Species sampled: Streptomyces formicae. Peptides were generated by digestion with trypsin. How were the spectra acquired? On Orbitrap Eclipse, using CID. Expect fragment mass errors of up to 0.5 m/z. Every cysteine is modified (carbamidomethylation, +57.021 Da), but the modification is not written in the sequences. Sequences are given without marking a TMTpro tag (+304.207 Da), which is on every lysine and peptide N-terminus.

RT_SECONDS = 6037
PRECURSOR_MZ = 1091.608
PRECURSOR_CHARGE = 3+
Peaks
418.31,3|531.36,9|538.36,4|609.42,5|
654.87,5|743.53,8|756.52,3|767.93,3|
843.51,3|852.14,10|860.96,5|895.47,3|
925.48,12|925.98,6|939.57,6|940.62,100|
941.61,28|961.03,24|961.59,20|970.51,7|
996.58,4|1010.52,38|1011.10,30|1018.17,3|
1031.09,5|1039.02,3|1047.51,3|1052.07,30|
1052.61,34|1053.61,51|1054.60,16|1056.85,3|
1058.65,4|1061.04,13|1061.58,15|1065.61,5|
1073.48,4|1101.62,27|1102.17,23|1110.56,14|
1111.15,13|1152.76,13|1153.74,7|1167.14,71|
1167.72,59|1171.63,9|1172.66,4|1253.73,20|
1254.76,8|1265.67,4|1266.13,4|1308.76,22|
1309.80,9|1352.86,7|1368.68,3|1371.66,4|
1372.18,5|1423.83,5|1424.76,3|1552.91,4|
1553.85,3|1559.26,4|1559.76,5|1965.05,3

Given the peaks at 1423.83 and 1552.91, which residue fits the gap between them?
The spacing of 129.08 matches glutamate (E), whose residue mass is 129.04.

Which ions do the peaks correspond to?
538.36 -> y2 | 609.42 -> y3 | 756.52 -> y4 | 843.51 -> y5 | 940.62 -> y6 | 1053.61 -> y7 | 1152.76 -> y8 | 1253.73 -> y9 | 1352.86 -> y10 | 1423.83 -> y11 | 1552.91 -> y12 | 1965.05 -> y16 | 1265.67 -> y20^2 | 1372.18 -> y22^2 | 418.31 -> b1 | 531.36 -> b2 | 743.53 -> b4 | 1058.65 -> b6 | 1171.63 -> b7 | 1308.76 -> b8 | 654.87 -> b8^2 | 961.03 -> b14^2 | 1010.52 -> b15^2 | 1061.04 -> b16^2 | 1110.56 -> b17^2 | 1167.14 -> b18^2 | 1368.68 -> b22^2 | 852.14 -> b12-18^2 | 1101.62 -> b17-18^2 | 925.48 -> b13^2 or y15-18^2 | 1052.07 -> y17^2 or b16-18^2 | 941.61 -> y6+i | 1054.60 -> y7+i | 1254.76 -> y9+i | 1309.80 -> b8+i | 1424.76 -> y11+i | 1553.85 -> y12+i

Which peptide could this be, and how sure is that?
LIPDWELHPESVEAVTVLPSFASK
Estimated confidence: 99%
Alternatives: -

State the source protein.
Uncharacterized protein (KY5_6407c, A0A291QJ05), residues 30 to 53.